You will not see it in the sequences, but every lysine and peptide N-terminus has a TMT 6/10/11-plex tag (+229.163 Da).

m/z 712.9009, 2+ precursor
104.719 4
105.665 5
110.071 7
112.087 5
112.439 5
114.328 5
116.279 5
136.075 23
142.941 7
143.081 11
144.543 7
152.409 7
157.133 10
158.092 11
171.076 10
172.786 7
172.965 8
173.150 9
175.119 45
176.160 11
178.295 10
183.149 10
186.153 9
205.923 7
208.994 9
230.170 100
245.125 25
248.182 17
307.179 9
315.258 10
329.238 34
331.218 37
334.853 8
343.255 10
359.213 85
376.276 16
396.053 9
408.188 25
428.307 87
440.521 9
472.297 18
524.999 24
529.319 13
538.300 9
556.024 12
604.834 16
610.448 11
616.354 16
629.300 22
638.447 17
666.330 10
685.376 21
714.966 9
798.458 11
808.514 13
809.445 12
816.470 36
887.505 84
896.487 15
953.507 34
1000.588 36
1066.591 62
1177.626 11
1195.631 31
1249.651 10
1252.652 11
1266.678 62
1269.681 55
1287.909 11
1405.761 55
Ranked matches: {"ELGSSIALYSR": "very strong"}
Elemental formula: C60[13C]4H106N15[15N]O20
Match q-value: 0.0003
Observed mass: 1423.787 Da
Stretches of unproven order: S5-I6, Y9-S10
Peak identities:
112.087: immonium R-NH3
136.075: immonium Y
158.092: y1-NH3
175.119: y1
230.170: intact tag
245.125: y2-NH3
331.218: a1
359.213: b1
408.188: y3-NH3
472.297: b2
529.319: b3
538.300: y4
616.354: b4
685.376: b5-H2O
798.458: b6-H2O
809.445: y7
816.470: b6
887.505: b7
896.487: y8
953.507: y9
1000.588: b8
1066.591: y10

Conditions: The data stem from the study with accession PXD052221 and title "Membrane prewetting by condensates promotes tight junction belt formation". The sample is from Canis lupus familiaris. Sample details: strain: MDCK-II. Digestion was done with trypsin. Instrument of acquisition: Orbitrap Fusion Lumos.